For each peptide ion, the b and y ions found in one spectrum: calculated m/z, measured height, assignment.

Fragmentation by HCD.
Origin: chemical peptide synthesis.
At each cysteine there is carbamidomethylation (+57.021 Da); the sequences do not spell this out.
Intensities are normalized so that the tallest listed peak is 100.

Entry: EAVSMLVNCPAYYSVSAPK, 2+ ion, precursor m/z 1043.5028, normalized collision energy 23
201.087   3 b2
244.166   34 y2
300.155   8 b3
315.203   10 y3
387.187   6 b4
402.235   23 y4
501.303   6 y5
518.228   17 b5
588.335   16 y6
631.312   48 b6
730.380   39 b7
751.398   14 y7
784.893   5 y14++
844.423   15 b8
850.413   7 y15++
893.929   20 y16++
914.462   7 y8
1004.454   31 b9
1082.552   86 y10
1242.582   50 y11
1335.607   5 b12
1356.625   100 y12
1455.694   50 y13
1498.671   2 b13
1568.778   21 y14
1699.818   2 y15

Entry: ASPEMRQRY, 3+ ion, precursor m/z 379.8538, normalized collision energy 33
159.076   22 b2
182.081   12 y1
338.182   4 y2
377.195   60 y5++
441.716   55 y6++
466.241   8 y3
490.243   100 y7++
533.759   20 y8++

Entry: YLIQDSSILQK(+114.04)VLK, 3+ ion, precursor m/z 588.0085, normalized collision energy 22
260.197   3 y2
277.155   28 b2
359.265   1 y3
365.235   2 y5++
390.239   3 b3
421.777   7 y6++
518.297   1 b4
565.351   3 y9++
601.403   5 y4
622.864   7 y10++
633.324   1 b5
686.893   18 y11++
702.380   3 b11++
729.462   10 y5
743.435   100 y12++
751.914   3 b12++
799.977   14 y13++
807.388   3 b7
842.546   8 y6
920.472   4 b8
955.630   1 y7
1244.721   2 y10

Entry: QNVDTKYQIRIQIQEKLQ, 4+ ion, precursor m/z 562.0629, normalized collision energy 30
147.076   100 y1
243.109   6 b2
260.160   35 y2
388.255   6 y3
500.295   2 y8++
517.298   22 y4
520.635   2 y12+++
534.298   6 b13+++
563.333   17 y13+++
578.346   11 y9++
597.016   50 y14+++
619.999   4 b15+++
623.831   4 b10++
634.888   24 y10++
635.358   73 y15+++
645.357   15 y5
668.381   40 y16+++
680.373   5 b11++
698.917   29 y11++
706.395   13 y17+++
744.402   6 b12++
758.441   7 y6
780.449   41 y12++
929.495   5 b15++

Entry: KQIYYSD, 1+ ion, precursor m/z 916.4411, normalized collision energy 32
221.077   11 y2
257.161   40 b2
370.245   100 b3
384.140   24 y3
533.308   71 b4
547.203   6 y4
660.288   5 y5
696.372   51 b5
783.404   16 b6
788.346   4 y6

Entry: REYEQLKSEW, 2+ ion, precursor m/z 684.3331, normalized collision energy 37
205.097   35 y1
286.151   7 b2
334.140   2 y2
353.661   3 b5++
421.172   4 y3
449.214   10 b3
474.251   2 b7++
517.767   41 b8++
549.267   12 y4
578.257   61 b4
582.288   14 b9++
662.351   3 y5
706.315   100 b5
819.400   91 b6
947.495   60 b7
1034.526   4 b8
1163.569   5 b9

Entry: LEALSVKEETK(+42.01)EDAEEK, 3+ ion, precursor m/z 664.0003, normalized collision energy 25
243.134   27 b2
276.155   2 y2
314.171   13 b3
427.255   3 b4
445.709   2 y7++
476.235   2 y4
496.233   1 y8++
591.262   2 y5
689.323   6 y11++
720.305   4 y6
738.857   8 y12++
782.373   39 y13++
838.915   24 y14++
874.433   100 y15++
890.410   2 y7
938.955   18 y16++
991.458   2 y8
1249.543   2 y10

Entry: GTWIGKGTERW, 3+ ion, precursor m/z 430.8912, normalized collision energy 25
159.076   16 b2
205.097   2 y1
345.156   3 b3
361.198   2 y2
388.706   6 y6++
417.217   50 y7++
473.759   79 y8++
490.241   4 y3
543.788   2 b10++
566.799   100 y9++
591.289   2 y4
648.310   19 y5
776.405   1 y6
833.426   17 y7
946.510   1 y8

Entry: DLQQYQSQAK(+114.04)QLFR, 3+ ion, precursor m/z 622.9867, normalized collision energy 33
175.119   41 y1
229.118   49 b2
322.187   40 y2
357.177   17 b3
403.238   11 y5++
435.271   46 y3
485.235   11 b4
546.301   23 y8++
563.330   98 y4
805.468   42 y5
876.505   87 y6
1004.564   39 y7
1091.596   100 y8
1219.654   27 y9
1382.718   24 y10

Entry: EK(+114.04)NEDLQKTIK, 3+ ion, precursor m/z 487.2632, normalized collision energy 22
147.113   38 y1
260.197   8 y2
309.203   7 y5++
361.245   15 y3
365.745   100 y6++
372.188   10 b2
423.258   54 y7++
489.340   31 y4
544.801   83 y9++
600.796   18 b9++
615.273   7 b4
617.398   38 y5
657.338   26 b10++
665.870   13 y10++
730.300   38 b5
730.482   9 y6
845.509   10 y7

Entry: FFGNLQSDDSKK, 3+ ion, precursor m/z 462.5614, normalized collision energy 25
147.113   4 y1
275.208   2 y2
295.144   14 b2
340.167   4 y6++
352.166   2 b3
362.240   6 y3
404.196   2 y7++
460.738   10 y8++
466.208   12 b4
477.267   6 y4
517.759   5 y9++
546.270   100 y10++
579.293   8 b5
592.294   8 y5
619.804   59 y11++
679.326   44 y6
807.384   11 y7
920.468   3 y8